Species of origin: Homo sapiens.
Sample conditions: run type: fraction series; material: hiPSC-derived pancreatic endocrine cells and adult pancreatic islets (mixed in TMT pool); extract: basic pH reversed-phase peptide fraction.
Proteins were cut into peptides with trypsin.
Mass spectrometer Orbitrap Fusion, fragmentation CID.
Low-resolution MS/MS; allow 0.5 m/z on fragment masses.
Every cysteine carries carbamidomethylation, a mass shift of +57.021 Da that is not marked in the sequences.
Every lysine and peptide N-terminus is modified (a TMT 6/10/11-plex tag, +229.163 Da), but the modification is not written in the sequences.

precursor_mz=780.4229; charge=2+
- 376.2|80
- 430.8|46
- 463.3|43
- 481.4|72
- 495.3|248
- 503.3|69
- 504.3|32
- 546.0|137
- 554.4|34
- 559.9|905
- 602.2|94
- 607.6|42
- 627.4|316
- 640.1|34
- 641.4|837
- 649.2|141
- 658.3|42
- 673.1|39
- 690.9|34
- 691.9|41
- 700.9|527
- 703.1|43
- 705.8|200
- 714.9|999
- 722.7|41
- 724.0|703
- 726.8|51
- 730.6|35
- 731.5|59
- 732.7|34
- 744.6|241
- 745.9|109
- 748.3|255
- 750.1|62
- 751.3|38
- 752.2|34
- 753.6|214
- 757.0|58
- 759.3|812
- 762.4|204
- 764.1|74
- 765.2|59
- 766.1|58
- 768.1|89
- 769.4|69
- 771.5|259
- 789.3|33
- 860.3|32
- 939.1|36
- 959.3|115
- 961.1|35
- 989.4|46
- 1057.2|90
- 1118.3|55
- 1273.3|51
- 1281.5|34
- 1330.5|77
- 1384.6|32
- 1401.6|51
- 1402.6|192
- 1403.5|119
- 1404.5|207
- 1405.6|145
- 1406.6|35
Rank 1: GSEKEEYFI
Match confidence: very likely, 95%
Modifications: only the fixed ones; Elemental formula: C66[13C]8H112N12[15N]2O22; Intensity explained: 34%; Cleavages seen: 5 of 8; From protein: Small cell adhesion glycoprotein (SMAGP, Q0VAQ4); Organism: Homo sapiens; Measured neutral mass: 1558.831 Da
Peaks accounted for:
b5++: 495.3
b3: 503.3
b6++: 559.9
b7++: 641.4
b8++: 714.9
p-H2O++: 771.5
b5: 989.4
b7: 1281.5